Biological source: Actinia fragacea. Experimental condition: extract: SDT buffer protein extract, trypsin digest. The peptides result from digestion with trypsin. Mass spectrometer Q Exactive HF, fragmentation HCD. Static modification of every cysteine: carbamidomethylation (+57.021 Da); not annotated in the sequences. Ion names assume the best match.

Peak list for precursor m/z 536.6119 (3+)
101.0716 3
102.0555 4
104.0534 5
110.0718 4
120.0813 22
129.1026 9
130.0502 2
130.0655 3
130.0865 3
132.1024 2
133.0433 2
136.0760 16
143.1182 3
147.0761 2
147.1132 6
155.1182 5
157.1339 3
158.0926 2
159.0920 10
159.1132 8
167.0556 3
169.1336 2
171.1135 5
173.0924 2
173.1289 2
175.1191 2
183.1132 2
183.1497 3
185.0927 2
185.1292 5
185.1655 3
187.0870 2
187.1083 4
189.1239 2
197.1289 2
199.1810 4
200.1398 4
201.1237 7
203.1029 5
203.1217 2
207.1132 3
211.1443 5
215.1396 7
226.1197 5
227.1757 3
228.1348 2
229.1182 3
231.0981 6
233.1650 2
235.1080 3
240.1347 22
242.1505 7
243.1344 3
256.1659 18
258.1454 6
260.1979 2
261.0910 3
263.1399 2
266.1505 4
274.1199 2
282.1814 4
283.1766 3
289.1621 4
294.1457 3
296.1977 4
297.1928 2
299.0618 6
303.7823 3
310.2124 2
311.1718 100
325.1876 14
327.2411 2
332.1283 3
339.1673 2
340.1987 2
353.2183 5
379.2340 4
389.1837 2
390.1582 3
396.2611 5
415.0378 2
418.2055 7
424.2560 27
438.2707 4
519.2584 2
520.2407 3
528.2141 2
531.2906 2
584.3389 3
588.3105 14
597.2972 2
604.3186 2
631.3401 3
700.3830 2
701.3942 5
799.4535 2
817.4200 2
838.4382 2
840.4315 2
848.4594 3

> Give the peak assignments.
175.12 (y1) | 289.16 (y3) | 418.21 (y4) | 531.29 (y5) | 266.15 (y5++) | 588.31 (y6) | 701.39 (y7) | 848.46 (y8) | 187.11 (b2) | 258.15 (b3) | 597.30 (b6) | 158.09 (y1-NH3) | 240.13 (b3-H2O) | 159.11 (a2) | 389.18 (int. PQY) | 101.07 (Imm-Q) | 102.06 (Imm-E) | 120.08 (Imm-F) | 136.08 (Imm-Y)

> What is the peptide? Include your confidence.
SVANPQYFLGIEGGR
Match confidence: very strong